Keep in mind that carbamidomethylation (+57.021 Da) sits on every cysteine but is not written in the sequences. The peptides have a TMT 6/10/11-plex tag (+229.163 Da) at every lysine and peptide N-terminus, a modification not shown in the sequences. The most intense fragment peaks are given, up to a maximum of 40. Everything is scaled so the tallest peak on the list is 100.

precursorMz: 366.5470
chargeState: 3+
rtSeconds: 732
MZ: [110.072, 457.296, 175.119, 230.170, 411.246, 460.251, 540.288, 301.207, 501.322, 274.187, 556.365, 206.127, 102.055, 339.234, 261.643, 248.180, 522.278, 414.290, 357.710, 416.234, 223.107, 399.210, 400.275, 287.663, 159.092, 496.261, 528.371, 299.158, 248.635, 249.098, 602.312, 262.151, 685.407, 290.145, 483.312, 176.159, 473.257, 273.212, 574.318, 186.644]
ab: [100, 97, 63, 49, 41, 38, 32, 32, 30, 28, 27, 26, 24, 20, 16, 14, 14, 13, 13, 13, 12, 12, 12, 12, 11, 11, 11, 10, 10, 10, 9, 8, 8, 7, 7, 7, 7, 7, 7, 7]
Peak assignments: 175.12 [y1+ +R]; 290.15 [y2+ +D]; 460.25 [y4+ +GI]; 299.16 [y5++ +H]; 301.21 [b1+ +A]; 414.29 [b2+ +L]; 501.32 [b3+ +S]; 483.31 [b3-H2O+]; 273.21 [a1+]; 110.07 [Imm-H]; 230.17 [tag ion]
Rank 1: ALSHGIDR
ID confidence: confident
Close rivals: none
Molecular formula: C44[13C]4H81N14[15N]O14
Theoretical neutral mass: 1096.6192 Da
Matched intensity: 41%
Order taken from the database: G5-I6
Likely co-fragmented peptide: AVGVEHVR [z=3] - 274.19 [y2+]; 400.28 [b2+]; 411.25 [y3+]; 457.30 [b3+]; 540.29 [y4+]; 556.37 [b4+]; 685.41 [b5+]

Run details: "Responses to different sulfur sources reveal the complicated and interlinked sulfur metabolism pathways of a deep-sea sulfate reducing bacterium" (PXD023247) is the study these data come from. The sample was sourced from Oceanidesulfovibrio marinus. The sample: run type: fraction series; strain: CS1; material: cells. The enzyme used for digestion was trypsin. Instrument: Q Exactive Plus, HCD.